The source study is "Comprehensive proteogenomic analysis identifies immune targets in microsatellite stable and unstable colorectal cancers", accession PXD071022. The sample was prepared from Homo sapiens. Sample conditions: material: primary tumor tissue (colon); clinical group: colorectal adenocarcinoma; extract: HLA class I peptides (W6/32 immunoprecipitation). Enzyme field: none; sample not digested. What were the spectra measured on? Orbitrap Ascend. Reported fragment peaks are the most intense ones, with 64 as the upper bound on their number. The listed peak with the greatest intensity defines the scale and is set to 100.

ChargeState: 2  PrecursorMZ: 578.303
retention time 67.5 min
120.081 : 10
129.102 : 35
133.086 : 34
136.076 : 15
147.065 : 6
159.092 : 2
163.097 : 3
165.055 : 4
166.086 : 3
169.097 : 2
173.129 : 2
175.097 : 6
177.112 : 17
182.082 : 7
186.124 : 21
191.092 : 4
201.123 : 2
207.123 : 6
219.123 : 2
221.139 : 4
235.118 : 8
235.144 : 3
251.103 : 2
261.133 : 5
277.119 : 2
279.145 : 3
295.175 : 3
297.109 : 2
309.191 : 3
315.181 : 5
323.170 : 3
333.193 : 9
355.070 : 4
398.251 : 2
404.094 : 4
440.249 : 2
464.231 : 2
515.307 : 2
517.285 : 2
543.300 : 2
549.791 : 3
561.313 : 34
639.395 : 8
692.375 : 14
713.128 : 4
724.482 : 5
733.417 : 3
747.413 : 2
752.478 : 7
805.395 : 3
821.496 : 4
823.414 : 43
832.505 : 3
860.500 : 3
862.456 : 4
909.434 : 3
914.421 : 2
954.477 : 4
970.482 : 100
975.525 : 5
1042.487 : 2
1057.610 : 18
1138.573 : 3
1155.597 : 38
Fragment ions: [(166.086, "y1"), (692.375, "y5"), (823.414, "y6"), (970.482, "y7"), (549.791, "y8^2"), (186.124, "b2"), (333.193, "b3"), (464.231, "b4"), (733.417, "b6"), (862.456, "b7"), (277.119, "y2-NH3"), (805.395, "y6-H2O"), (169.097, "b2-NH3"), (315.181, "b3-H2O"), (1155.597, "prec"), (120.081, "immonium F")]
Top candidate: GKFMLREQF
Probability: 0.99
Matched intensity: 46% | Bonds covered: 7 of 8 | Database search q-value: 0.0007